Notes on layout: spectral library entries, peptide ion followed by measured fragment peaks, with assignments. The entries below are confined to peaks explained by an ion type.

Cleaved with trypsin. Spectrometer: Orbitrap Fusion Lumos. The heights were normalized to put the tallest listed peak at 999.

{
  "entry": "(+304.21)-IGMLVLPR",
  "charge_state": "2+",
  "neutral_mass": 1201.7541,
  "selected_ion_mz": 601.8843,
  "moz": [255.145,272.171,302.153,305.214,368.229,385.255,390.303,401.221,418.298,475.320,484.324,606.359,719.443,785.468,818.513,931.596],
  "int": [419,366,69,419,114,111,407,128,999,126,115,403,777,530,677,284],
  "label": ["y2-NH3","y2","internal-GML","tag ion","y3-NH3","y3","a1","internal-GMLV","b1","b2","y4","b3","b4","y7","b5","b6"]
}
Probability correct: 99%

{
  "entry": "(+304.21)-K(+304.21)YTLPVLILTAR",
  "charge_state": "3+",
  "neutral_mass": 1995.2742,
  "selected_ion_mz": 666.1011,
  "moz": [305.214,330.177,369.262,423.297,450.794,460.289,501.318,536.380,557.859,655.921,686.455,712.462,769.009,785.524,882.576,1096.708,1259.774],
  "int": [999,84,158,81,110,135,486,78,490,418,125,488,115,78,883,224,360],
  "label": ["tag ion","y3-NH3","b1²⁺","internal-LPVL","b2²⁺","y4","b3²⁺","internal-PVLIL","b4²⁺","b6²⁺","y6","b7²⁺","b8²⁺","y7","y8","y10","y11"]
}
Probability correct: 99%

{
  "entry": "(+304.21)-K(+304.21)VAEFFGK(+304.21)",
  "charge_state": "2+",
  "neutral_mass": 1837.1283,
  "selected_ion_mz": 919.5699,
  "moz": [305.214,451.320,508.342,518.834,655.411,665.906,709.522,737.516,802.479,808.589,836.584,879.622,907.620,910.564,931.516,1002.557,1008.668,1036.664,1101.623,1155.741,1183.734,1302.799,1330.802,1387.824],
  "int": [221,273,520,115,369,84,147,999,424,105,506,57,415,194,256,518,96,703,499,120,459,126,385,115],
  "label": ["tag ion","y1","y2","b4²⁺","y3","b6²⁺","a1","b1","y4","a2","b2","a3","b3","precursor-H2O²⁺","y5","y6","a4","b4","y7","a5","b5","a6","b6","b7"]
}
Probability correct: 99%